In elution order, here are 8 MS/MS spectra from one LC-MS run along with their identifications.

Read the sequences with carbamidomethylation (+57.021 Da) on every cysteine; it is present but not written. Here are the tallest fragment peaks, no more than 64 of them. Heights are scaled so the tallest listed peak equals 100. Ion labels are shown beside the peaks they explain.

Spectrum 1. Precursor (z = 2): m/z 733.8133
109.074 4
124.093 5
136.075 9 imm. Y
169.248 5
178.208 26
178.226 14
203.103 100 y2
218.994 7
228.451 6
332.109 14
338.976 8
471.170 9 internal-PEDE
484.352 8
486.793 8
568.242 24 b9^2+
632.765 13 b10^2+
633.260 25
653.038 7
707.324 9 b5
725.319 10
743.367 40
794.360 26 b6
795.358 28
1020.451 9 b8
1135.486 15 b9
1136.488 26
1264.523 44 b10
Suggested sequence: YSRHYSPEDEPS
Match probability: 90%
Also possible: none found
Mods: none
Theoretical neutral mass: 1465.6110 Da
Cleavages seen: 5 of 11
Peptide ends: one end was not made by the enzyme

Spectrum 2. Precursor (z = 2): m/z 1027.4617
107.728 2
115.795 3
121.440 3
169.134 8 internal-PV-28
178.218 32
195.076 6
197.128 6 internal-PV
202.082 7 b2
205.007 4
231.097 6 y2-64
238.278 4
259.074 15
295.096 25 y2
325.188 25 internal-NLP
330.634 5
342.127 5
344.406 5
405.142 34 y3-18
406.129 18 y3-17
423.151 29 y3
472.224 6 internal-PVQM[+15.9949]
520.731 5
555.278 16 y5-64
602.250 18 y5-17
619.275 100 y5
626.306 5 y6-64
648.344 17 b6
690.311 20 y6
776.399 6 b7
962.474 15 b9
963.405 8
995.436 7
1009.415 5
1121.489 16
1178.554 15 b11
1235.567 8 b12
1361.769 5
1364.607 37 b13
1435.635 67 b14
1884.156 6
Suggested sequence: SNLPVHQDASEGEAPVQM[+15.9949]E
Match probability: 99%
Also possible: none found
Mods: oxidation on M18
Theoretical neutral mass: 2052.9058 Da
Cleavages seen: 10 of 18
Peptide ends: one end was not made by the enzyme

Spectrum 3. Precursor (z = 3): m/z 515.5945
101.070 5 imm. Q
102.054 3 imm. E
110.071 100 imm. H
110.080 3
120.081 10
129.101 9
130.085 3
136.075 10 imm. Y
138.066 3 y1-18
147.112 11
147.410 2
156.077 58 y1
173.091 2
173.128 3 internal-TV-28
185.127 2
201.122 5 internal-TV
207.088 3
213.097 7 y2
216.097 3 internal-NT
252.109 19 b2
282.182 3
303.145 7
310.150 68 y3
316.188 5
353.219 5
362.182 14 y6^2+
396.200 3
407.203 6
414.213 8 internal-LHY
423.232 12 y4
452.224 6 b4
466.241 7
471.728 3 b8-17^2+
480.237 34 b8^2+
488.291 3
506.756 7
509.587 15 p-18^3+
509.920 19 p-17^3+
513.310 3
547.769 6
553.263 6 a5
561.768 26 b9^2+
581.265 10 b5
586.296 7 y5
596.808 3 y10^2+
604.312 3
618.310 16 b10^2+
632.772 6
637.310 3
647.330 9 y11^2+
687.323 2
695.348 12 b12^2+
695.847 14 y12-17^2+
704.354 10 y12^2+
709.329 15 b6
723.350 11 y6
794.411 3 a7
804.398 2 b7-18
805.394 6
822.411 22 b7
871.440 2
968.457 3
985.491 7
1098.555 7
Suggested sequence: HNTVEQLHYIPGH
Match probability: 99%
Also possible: none found
Mods: none
Theoretical neutral mass: 1543.7532 Da
Cleavages seen: 12 of 12
Peptide ends: one end was not made by the enzyme

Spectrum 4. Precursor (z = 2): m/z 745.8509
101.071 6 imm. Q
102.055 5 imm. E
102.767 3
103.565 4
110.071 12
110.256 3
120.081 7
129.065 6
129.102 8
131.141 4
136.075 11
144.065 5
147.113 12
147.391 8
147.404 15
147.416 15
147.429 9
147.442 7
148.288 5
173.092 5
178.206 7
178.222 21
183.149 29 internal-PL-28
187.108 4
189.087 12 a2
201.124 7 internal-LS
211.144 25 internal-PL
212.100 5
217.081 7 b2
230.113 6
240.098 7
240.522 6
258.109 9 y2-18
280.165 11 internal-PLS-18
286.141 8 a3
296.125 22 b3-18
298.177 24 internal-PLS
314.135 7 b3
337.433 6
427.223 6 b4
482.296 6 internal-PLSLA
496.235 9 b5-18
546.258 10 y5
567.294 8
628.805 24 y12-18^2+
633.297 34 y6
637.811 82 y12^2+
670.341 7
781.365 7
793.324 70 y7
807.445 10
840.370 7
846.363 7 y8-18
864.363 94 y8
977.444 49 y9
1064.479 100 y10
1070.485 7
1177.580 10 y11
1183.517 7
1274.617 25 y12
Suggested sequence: DTPLSLACSGGRQE
Match probability: 99%
Also possible: none found
Mods: only the fixed ones
Theoretical neutral mass: 1489.6831 Da
Cleavages seen: 8 of 13
Peptide ends: one end was not made by the enzyme

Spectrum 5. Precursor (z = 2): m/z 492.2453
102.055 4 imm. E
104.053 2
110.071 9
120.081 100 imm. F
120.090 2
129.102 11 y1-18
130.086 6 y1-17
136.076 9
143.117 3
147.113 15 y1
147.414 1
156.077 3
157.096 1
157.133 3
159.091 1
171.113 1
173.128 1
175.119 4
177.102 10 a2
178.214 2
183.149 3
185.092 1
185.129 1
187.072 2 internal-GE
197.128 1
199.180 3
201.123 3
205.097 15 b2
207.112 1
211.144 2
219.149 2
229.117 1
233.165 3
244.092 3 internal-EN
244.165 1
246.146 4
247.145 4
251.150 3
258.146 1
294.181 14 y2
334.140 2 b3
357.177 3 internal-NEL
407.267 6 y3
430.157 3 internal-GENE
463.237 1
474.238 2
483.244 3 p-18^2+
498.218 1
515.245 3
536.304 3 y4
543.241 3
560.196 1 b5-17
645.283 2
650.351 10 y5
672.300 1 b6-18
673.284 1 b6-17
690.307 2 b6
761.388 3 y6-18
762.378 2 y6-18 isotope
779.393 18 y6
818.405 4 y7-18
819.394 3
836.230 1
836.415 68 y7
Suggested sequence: FGENELFK
Match probability: 99%
Also possible: none found
Mods: none
Theoretical neutral mass: 982.4760 Da
Cleavages seen: 7 of 7
Peptide ends: one end was not made by the enzyme

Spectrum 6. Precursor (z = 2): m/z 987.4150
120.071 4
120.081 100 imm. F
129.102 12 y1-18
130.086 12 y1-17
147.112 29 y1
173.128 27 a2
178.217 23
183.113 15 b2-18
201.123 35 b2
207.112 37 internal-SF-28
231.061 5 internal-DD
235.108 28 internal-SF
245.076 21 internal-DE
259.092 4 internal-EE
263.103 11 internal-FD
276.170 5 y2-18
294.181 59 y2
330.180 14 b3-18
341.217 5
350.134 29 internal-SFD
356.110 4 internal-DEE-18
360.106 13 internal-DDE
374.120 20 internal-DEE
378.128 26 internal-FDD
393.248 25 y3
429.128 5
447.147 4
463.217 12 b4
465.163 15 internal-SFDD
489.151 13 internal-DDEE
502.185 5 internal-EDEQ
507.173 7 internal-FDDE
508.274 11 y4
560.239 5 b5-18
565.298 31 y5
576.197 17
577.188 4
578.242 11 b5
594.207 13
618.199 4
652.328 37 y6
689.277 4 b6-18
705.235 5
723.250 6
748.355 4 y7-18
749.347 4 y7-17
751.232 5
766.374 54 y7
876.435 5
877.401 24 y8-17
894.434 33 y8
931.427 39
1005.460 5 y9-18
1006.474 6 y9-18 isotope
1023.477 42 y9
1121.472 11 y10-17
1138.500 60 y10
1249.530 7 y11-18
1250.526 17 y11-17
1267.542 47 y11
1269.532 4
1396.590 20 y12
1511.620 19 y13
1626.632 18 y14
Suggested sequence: ISFDDEEDEQNSGDVFK
Match probability: 99%
Also possible: none found
Mods: none
Theoretical neutral mass: 1972.8174 Da
Cleavages seen: 15 of 16
Peptide ends: one end was not made by the enzyme

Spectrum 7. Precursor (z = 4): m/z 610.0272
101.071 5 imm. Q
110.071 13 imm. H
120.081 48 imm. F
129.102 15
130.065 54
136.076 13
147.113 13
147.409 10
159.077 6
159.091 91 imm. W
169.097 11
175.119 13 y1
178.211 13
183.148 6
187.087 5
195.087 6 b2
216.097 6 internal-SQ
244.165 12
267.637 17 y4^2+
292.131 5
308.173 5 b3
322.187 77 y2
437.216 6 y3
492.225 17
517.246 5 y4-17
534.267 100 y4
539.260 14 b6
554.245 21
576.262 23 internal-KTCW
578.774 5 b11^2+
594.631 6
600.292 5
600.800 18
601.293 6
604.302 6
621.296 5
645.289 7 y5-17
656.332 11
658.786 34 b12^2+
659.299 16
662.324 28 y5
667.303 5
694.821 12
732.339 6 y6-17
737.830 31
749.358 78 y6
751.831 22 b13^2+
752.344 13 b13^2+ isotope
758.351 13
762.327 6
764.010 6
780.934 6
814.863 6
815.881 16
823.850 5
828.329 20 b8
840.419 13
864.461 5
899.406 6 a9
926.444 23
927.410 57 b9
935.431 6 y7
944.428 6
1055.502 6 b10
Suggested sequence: HGLSGSCEVKTCWWSQPDFR
Match probability: 99%
Also possible: none found
Mods: only the fixed ones
Theoretical neutral mass: 2436.0739 Da
Cleavages seen: 15 of 19
Peptide ends: one end was not made by the enzyme

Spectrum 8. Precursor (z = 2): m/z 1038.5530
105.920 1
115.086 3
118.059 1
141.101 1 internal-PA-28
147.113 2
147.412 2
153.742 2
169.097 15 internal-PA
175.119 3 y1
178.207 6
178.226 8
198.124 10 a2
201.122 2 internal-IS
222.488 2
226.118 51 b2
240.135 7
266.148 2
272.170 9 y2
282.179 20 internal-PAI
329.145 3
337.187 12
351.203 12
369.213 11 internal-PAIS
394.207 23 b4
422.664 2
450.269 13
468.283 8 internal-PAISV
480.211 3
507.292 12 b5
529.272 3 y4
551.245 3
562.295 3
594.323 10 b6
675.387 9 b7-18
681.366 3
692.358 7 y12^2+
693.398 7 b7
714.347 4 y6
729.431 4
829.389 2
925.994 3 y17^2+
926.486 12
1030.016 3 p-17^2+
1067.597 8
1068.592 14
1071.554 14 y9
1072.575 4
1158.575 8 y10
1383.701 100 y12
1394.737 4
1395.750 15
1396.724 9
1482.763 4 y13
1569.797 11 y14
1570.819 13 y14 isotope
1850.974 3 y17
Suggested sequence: PQPAISVPQSPFLGQQEPR
Match probability: 99%
Also possible: none found
Mods: none
Theoretical neutral mass: 2075.0800 Da
Cleavages seen: 11 of 18
Peptide ends: one end was not made by the enzyme

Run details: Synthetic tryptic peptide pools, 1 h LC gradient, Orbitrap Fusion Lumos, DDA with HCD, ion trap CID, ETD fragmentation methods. Sample conditions: run type: standard; material: synthetic tryptic peptide pool. The method of fragmentation was HCD. Source: synthetic peptides.